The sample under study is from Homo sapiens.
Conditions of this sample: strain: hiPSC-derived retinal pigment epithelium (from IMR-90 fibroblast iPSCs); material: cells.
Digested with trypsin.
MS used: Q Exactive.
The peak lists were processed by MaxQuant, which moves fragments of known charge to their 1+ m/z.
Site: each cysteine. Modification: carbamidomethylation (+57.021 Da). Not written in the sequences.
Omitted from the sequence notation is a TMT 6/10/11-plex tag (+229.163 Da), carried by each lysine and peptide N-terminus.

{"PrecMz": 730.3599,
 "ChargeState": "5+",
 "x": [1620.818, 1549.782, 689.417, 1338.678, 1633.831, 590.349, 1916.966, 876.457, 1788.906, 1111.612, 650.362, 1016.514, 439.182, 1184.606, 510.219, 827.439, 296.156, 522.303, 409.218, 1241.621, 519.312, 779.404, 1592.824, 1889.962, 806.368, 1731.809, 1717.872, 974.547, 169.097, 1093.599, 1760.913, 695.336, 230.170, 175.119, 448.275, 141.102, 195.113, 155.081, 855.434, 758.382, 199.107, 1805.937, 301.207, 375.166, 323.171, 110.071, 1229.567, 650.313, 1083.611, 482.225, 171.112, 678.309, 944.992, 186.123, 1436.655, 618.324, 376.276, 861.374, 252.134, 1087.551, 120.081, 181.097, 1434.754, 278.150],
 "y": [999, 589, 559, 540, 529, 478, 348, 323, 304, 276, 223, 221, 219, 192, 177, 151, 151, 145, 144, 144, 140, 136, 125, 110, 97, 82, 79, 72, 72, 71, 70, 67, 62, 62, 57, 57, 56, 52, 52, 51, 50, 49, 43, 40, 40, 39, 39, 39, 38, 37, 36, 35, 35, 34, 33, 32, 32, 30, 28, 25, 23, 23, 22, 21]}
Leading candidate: AFAAVPTSHPPEDAPAQPPTPGPAAS(ph)PEQLSFR
Confidence in the match: 0.99
Modifications: phosphorylation on S26
Theoretical neutral mass: 3646.7660 Da
Error: -0.8 ppm
Explained intensity: 88%
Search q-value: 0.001
Source protein: Protein scribble homolog (SCRIB, Q14160)
Annotation: 110.071 imm. H; 120.081 imm. F; 141.102 internal-AP-CO; 155.081 internal-PG; 169.097 internal-AP; 171.112 internal-AV; 175.119 y1; 181.097 internal-PT-H2O; 195.113 internal-PP; 199.107 internal-PT; 230.170 whole tag; 252.134 internal-PGP; 301.207 b1; 323.171 internal-QPP; 409.218 y3; 439.182 internal-PPED; 448.275 b2; 510.219 internal-PPEDA; 519.312 b3; 522.303 y4; 590.349 b4; 650.362 y5; 689.417 b5; 779.404 y6; 876.457 y7; 974.547 b8; 1016.514 y9-H3PO4; 1083.611 a9; 1087.551 y10-H3PO4; 1093.599 b9-H2O; 1111.612 b9; 1184.606 y11-H3PO4; 1241.621 y12-H3PO4; 1338.678 y13-H3PO4; 1434.754 b12; 1436.655 y13; 1549.782 b13; 1592.824 a14; 1620.818 b14; 1633.831 y16-H3PO4; 1717.872 b15; 1731.809 y16; 1760.913 a16; 1788.906 b16; 1916.966 b17